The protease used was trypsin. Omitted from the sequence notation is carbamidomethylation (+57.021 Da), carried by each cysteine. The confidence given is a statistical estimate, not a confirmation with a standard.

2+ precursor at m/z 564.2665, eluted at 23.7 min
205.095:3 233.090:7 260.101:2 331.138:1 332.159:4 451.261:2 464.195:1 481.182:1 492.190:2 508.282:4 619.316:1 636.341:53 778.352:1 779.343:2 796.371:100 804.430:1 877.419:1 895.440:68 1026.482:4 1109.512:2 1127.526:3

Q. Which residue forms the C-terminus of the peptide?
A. Arginine, symbol R.

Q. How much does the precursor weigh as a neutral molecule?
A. Neutral mass: 1126.518 Da; formula: (m/z − 1.00728) × 2.

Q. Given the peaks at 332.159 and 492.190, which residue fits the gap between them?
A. The two peaks differ by 160.031; this matches cysteine (C) with carbamidomethylation, residue mass 160.031.

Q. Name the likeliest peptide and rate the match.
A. TMVCAGGYIR [99%]

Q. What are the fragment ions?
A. 205.095 is a2 | 233.090 is b2 | 331.138 is int VCA | 332.159 is b3 | 451.261 is y3 | 464.195 is a4 | 492.190 is b4 | 508.282 is y4 | 619.316 is y6-NH3 | 636.341 is y6 | 779.343 is y7-NH3 | 796.371 is y7 | 895.440 is y8 | 1026.482 is y9 | 1127.526 is precursor

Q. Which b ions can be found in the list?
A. b2, b3 and b4.

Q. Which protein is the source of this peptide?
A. Chymotrypsin-like elastase family member 3A (CELA3A, P09093, Homo sapiens), residues 201 to 210.